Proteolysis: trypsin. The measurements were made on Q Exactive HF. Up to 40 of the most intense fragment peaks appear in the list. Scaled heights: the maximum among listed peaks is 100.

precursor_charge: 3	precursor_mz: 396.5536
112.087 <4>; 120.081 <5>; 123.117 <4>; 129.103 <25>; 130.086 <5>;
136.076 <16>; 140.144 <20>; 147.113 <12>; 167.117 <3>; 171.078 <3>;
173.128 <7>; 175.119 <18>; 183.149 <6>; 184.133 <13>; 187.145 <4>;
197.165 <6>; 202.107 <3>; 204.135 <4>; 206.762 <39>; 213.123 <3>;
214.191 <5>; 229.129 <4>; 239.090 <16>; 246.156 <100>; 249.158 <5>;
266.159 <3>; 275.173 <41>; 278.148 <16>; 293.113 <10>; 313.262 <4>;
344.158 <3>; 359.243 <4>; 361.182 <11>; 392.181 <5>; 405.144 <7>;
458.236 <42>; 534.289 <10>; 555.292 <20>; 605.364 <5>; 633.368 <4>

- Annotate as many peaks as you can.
  y1 +R 175.119, y2 +A 246.156, y3 +D 361.182, y4 +P 458.236, y5 +P 555.292, y5 2+ 278.148, b4 534.289, b5 +V 633.368, y2-NH3 229.129, y3-NH3 344.158, a2 214.191, a5 605.364, internal YE 293.113, internal YEV 392.181, imm R-NH3 112.087, imm Y 136.076

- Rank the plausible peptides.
  KIYEVPPDAR
Conf.: 99%

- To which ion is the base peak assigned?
  What appears at m/z 246.156 is y2, namely the last 2 residues (AR), charge 1+.

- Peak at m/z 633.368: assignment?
  mz=633.368; ion=b5; description=the first 5 residues (KIYEV), charge 1+

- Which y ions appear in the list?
  y1, y2, y3, y4 and y5.

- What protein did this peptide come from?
  tRNA(Ile2) 2-agmatinylcytidine synthetase TiaS (tiaS, A0A5C0XU96), residues 395 to 404.